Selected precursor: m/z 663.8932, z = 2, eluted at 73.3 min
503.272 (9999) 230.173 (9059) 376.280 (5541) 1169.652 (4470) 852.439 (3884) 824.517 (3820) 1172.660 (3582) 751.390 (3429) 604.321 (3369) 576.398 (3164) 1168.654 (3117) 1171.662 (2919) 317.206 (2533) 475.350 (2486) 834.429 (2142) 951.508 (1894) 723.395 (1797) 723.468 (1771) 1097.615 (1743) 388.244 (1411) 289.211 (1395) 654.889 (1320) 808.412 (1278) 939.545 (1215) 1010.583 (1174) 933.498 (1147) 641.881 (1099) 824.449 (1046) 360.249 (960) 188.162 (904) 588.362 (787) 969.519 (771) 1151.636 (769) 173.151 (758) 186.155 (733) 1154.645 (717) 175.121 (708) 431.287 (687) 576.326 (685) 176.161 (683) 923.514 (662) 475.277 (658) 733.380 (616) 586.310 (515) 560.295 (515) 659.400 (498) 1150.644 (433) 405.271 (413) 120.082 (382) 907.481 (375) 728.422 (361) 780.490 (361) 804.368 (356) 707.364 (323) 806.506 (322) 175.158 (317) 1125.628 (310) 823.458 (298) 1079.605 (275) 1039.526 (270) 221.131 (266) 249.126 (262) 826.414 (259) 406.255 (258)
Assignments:
  120.082 F immonium
  221.131 int. TF-CO
  230.173 cleaved tag
  249.126 int. TF
  289.211 a1+
  317.206 b1+
  360.249 a2+
  376.280 y1+
  388.244 b2+
  475.277 a3+
  475.350 y2+
  503.272 b3+
  576.326 a4+
  576.398 y3+
  586.310 b4-H2O+
  604.321 b4+
  654.889 precursor-H2O++
  723.395 a5+
  723.468 y4+
  733.380 b5-H2O+
  751.390 b5+
  806.506 y5-H2O+
  824.449 a6+
  824.517 y5+
  834.429 b6-H2O+
  852.439 b6+
  923.514 a7+
  933.498 b7-H2O+
  939.545 y6+
  951.508 b7+
  1010.583 y7+
First choice: [+229.1629]-SADTFTVK[+229.1629]
Estimated confidence: 99%
PTMs: a TMT 6/10/11-plex tag on the N-terminus and a TMT 6/10/11-plex tag on K8 | Chemical formula: C54[13C]8H101N11[15N]2O18 | Backbone bonds with an ion: 7 of 7 | Protein: Putative cell wall binding repeat 2-containing protein (Dhaf_4483, B8FWI6) | Residues: 319-326 | Organism: Desulfitobacterium hafniense | Order not shown by the fragments: none

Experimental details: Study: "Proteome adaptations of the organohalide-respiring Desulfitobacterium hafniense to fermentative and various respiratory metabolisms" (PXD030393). The specimen is from Desulfitobacterium hafniense DCB-2. Sample details: strain: DCB-2; material: cells; extract: OFF-Gel peptide fraction; fraction: 06. Enzymatic digestion was performed using trypsin. MS2 spectra: HCD, acquired on Orbitrap Fusion Lumos.